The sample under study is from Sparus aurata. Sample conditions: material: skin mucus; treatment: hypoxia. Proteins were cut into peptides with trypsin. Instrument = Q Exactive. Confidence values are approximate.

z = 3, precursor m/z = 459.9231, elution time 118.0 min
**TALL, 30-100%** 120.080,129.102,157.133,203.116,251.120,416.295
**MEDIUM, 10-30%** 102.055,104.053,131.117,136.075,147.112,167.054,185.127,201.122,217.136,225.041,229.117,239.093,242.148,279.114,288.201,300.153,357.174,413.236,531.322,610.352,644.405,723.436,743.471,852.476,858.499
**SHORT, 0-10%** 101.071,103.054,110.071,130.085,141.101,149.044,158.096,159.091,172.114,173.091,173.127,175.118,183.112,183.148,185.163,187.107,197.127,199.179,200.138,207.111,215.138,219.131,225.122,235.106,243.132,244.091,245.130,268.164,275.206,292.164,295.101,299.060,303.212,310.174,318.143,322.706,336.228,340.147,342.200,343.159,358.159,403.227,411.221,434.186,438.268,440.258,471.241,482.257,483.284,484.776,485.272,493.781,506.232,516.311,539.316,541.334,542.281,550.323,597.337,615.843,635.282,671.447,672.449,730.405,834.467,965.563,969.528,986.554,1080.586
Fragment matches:
147.112 y1 +K
303.212 y2 +R
416.295 y3 +L
531.322 y4 +D
644.405 y5 +I
322.706 y5^2
743.471 y6 +V
858.499 y7 +D
986.554 y8 +Q
493.781 y8^2
550.323 y9^2 +L
615.843 y10^2 +M
279.114 b2 +FM
635.282 b5 +LQD
129.102 y1-18
130.085 y1-17
200.138 y3-17^2
969.528 y8-17
484.776 y8-18^2
485.272 y8-17^2
251.120 a2
342.200 internal IDL
343.159 internal QDV
357.174 internal LQD
101.071 Imm-Q
104.053 Imm-M
120.080 Imm-F
Candidate: FMLQDVIDLRK (very strong)
Modified residues: none
Calculated mass: 1376.7486 Da
Mass error: -0.8 ppm
Bond coverage: 10 of 10
Likely co-fragmented peptide: LALDIEIATYKK/3 at m/z 459.94, with b2 185.127, y2 275.206, b4 413.236, y3 438.268, y4 539.316, y5 610.352, y6 723.436, y7 852.476, y8 965.563, y9 1080.586